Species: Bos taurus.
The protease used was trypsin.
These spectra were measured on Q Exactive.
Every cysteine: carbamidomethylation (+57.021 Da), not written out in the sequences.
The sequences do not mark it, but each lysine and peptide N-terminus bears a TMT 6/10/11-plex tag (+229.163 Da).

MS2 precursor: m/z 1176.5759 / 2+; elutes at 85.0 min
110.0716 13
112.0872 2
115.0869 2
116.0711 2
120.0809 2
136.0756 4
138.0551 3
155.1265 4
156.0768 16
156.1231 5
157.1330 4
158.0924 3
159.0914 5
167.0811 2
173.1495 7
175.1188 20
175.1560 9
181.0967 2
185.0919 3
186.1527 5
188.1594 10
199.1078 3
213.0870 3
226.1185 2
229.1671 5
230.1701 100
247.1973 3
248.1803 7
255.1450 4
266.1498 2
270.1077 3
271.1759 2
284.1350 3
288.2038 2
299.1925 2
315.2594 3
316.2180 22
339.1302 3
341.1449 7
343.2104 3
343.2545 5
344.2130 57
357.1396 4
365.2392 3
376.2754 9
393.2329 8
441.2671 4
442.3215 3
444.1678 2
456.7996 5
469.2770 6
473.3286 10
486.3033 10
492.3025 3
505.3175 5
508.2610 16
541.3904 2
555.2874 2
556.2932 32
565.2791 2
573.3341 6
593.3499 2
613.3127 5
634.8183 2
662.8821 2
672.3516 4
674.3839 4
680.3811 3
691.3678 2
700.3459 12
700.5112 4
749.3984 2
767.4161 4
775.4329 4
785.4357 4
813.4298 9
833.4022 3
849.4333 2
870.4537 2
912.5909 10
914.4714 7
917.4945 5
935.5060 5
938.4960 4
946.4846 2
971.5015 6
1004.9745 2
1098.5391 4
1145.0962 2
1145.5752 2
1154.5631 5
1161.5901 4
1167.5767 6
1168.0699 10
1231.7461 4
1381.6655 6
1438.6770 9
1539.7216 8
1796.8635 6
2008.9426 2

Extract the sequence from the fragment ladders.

The neutral mass calculated from the precursor m/z 1176.5759 and charge 2+ is 2351.137 Da.

y fragments, read from the C-terminus, starting with one water and one proton (19.018):
y1 175.1188: +156.1010 = R
y2 288.2038: +113.0850 = L/I
y4 486.3033: +198.0995 = a mass that would fit P + T
y5 573.3341: +87.0308 = S
y6 674.3839: +101.0498 = T
y7 775.4329: +101.0490 = T
y8 938.4960: +163.0631 = Y
y(n) 1381.6655: +443.1695 = a gap that this step does not resolve
y(n) 1438.6770: +57.0115 = G
y(n) 1539.7216: +101.0446 = T
y(n) 1796.8635: +257.1419 = a mass that would fit R + T
y(n) 2008.9426: +212.0791 = a mass that would fit D + P
Delta mass, final y ion to intact peptide (MH+): 343.20 = N with the terminal +229.16

Series: b; read from: N-terminus; start: a proton (1.007):
b1 344.2130: +343.2057 = N with the terminal +229.16
b2 441.2671: +97.0541 = P
b3 556.2932: +115.0261 = D
b4 613.3127: +57.0195 = G
b5 700.3459: +87.0332 = S
b6 813.4298: +113.0839 = L/I
b7 914.4714: +101.0416 = T
b8 971.5015: +57.0301 = G

That gives NPDGSLTG[gap 443.1695]YTTS[gap 198.0995]LR; these steps do not settle the rest. Leu and Ile weigh the same, so both are written L.

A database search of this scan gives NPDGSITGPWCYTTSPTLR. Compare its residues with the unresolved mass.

PWC(cam) weighs 443.163, for the gap of 443.1695.
PT weighs 198.100, for the gap of 198.0995.
The peptide's calculated mass is 2351.142 Da.

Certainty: 99%
Explained peaks: immonium R-NH3 at 112.0872; immonium Y at 136.0756; y1-NH3 at 158.0924; immonium W at 159.0914; internal SP-H2O at 167.0811; y1 at 175.1188; internal PT-H2O at 181.0967; internal SP at 185.0919; internal PT at 199.1078; internal PD at 213.0870; cleaved tag at 230.1701; internal PDG at 270.1077; y2-NH3 at 271.1759; y2 at 288.2038; a1 at 316.2180; b1 at 344.2130; internal PDGS at 357.1396; b2 at 441.2671; internal PWC at 444.1678; y4-NH3 at 469.2770; y4 at 486.3033; b3 at 556.2932; y5 at 573.3341; b4 at 613.3127; a5 at 672.3516; y6 at 674.3839; b5 at 700.3459; y7 at 775.4329; a6 at 785.4357; b6 at 813.4298; b7 at 914.4714; y8 at 938.4960; b8 at 971.5015; y18++ at 1004.9745; precursor-H2O++ at 1167.5767; precursor-NH3++ at 1168.0699; y11 at 1381.6655; y12 at 1438.6770; y13 at 1539.7216; y16 at 1796.8635; y18 at 2008.9426